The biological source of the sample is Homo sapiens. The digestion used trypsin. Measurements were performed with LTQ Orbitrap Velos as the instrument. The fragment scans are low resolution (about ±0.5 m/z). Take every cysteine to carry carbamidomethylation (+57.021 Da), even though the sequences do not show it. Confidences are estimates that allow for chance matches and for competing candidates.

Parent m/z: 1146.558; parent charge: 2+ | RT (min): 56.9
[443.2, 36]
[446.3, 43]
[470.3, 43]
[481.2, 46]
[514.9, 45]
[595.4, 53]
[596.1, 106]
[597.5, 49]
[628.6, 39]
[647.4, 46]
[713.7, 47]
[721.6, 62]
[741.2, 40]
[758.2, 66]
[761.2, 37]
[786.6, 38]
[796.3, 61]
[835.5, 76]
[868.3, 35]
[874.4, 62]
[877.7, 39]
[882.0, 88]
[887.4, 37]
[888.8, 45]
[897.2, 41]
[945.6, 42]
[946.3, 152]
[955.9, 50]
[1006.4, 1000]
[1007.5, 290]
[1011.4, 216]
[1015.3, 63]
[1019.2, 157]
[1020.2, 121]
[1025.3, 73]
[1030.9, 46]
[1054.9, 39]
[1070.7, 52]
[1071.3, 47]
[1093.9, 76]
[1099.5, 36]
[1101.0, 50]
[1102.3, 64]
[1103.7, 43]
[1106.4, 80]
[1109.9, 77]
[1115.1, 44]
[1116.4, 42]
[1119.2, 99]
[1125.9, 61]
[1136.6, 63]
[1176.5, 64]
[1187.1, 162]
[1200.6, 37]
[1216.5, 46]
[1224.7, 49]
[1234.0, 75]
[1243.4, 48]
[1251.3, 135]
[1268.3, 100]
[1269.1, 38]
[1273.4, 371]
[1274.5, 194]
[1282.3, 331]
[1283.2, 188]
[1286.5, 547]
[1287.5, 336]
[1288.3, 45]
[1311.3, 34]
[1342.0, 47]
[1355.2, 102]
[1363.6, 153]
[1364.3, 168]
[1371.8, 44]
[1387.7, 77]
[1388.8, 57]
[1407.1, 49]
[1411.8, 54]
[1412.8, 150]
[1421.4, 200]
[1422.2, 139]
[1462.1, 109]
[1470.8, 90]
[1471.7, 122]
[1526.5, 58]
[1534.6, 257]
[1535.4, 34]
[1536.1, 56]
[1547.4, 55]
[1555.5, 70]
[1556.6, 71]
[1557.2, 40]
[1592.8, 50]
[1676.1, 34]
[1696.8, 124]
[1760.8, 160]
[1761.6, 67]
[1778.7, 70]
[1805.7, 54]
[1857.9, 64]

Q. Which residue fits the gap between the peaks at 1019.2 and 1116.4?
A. A gap of 97.2 fits proline (P), residue mass 97.1.

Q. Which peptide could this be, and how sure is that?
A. ALSKDQDFNPAVPLAENFCR
Assignment confidence: 99%
Competing matches: none

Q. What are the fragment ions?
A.
m/z 596.1: y4
m/z 796.3: y6
m/z 1006.4: y8
m/z 1176.5: y10
m/z 1273.4: y11
m/z 1534.6: y13
m/z 758.2: b7
m/z 1019.2: b9
m/z 1116.4: b10
m/z 1286.5: b12
m/z 1696.8: b16
m/z 741.2: b7-NH3
m/z 887.4: b8-H2O
m/z 1268.3: b12-H2O
m/z 1007.5: y8 isotope
m/z 1020.2: b9 isotope
m/z 1274.5: y11 isotope
m/z 1287.5: b12 isotope
m/z 1535.4: y13 isotope

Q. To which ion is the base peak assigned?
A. The peak at m/z 1006.4 belongs to y8, i.e. the last 8 residues (PLAENFCR), charge 1+.

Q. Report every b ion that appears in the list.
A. b7, b9, b10, b12 and b16.